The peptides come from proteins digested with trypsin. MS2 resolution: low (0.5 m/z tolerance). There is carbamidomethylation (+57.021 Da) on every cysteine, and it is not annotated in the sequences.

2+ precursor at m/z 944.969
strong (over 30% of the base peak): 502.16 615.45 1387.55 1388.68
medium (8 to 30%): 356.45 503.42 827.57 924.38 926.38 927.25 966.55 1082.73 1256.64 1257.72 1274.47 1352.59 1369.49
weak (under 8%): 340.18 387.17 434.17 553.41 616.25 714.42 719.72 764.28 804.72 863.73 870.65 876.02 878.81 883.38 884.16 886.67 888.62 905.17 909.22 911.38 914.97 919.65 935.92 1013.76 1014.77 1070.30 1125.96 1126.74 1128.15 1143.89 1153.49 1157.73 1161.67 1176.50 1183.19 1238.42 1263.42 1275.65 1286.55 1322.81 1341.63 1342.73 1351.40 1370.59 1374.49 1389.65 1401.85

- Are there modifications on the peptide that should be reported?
  No modification to report.

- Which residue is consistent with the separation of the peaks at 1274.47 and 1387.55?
  Here the gap is 113.08, a match for leucine or isoleucine (L/I) with its residue mass of 113.08.

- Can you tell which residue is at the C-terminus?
  K, lysine.

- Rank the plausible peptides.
  * SSAELDEGSWLVIPEEK - 99%

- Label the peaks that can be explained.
  y4 502.16, y5 615.45, y6 714.42, y7 827.57, y11 1286.55, y12 1401.85, b12 1274.47, b13 1387.55, y3-H2O 387.17, b12-H2O 1256.64, b13-H2O 1369.49, y5 13C 616.25, b12 13C 1275.65, b13-H2O 13C 1370.59, b13 13C 1388.68

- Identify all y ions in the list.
  y4, y5, y6, y7, y11 and y12.

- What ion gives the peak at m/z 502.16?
  At m/z 502.16: y4, corresponding to the last 4 residues (PEEK), charge 1+.